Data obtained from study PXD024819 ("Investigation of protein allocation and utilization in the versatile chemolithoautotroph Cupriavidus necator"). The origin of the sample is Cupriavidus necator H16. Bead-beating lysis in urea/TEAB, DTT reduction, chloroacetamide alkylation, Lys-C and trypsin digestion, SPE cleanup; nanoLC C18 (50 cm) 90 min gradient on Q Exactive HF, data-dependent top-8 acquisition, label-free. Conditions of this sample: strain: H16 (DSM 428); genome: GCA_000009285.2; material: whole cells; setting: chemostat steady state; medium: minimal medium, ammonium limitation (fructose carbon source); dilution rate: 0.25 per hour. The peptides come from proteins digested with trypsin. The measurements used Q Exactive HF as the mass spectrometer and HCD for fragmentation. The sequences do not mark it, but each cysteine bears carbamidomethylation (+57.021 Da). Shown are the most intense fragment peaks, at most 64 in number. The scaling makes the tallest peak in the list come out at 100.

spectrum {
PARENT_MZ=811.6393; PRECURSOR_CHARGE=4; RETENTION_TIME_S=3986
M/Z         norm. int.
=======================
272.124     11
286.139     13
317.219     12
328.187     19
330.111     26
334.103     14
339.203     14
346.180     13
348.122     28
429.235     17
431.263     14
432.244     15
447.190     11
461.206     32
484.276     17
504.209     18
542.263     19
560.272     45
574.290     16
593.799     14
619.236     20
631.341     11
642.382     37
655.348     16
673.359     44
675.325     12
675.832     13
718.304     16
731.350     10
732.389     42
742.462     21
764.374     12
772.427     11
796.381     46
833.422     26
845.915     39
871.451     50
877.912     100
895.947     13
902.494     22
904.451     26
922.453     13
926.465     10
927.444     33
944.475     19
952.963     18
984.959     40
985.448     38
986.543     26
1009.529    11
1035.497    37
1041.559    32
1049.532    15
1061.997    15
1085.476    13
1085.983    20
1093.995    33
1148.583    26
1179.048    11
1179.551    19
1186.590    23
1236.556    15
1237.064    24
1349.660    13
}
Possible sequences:
1) LVDTMIVDGLW[Dioxidation]DVYNQYHM[Oxidation]GITAENVAK (45%)
2) LVDTMLVDGLW[Dioxidation]DVYNQYHM[Oxidation]GITAENVAK (45%)
Ions assigned under the best match:
| m/z | ion |
|---|---|
| 317.22 | y3 |
| 431.26 | y4 |
| 631.34 | y6 |
| 732.39 | y7 |
| 902.49 | y9 |
| 1049.53 | y10 |
| 1186.59 | y11 |
| 593.80 | y11²⁺ |
| 1349.66 | y12 |
| 675.33 | y12²⁺ |
| 796.38 | y14²⁺ |
| 877.91 | y15²⁺ |
| 927.44 | y16²⁺ |
| 984.96 | y17²⁺ |
| 1094.00 | y18²⁺ |
| 1179.05 | y20²⁺ |
| 1236.56 | y21²⁺ |
| 328.19 | b3 |
| 429.24 | b4 |
| 560.27 | b5 |
| 673.36 | b6 |
| 772.43 | b7 |
| 944.48 | b9 |
| 845.92 | y15-CH4SO²⁺ |
| 952.96 | y17-CH4SO²⁺ |
| 1062.00 | y18-CH4SO²⁺ |
| 1085.48 | y18-NH3²⁺ |
| 542.26 | b5-H2O |
| 655.35 | b6-H2O |
| 926.47 | b9-H2O |
| 272.12 | internal-VDG |
| 286.14 | internal-DGL |
| 330.11 | internal-DTM-H2O |
| 334.10 | internal-W[Dioxidation]D |
| 346.18 | internal-TMI |
| 348.12 | internal-DTM |
| 447.19 | internal-LW[Dioxidation]D |
| 461.21 | internal-DTMI |
| 504.21 | internal-DGLW[Dioxidation] |
| 675.83 | y12²⁺ 13C |
| 1085.98 | y18-NH3²⁺ 13C |
| 1179.55 | y20²⁺ 13C |
| 1237.06 | y21²⁺ 13C |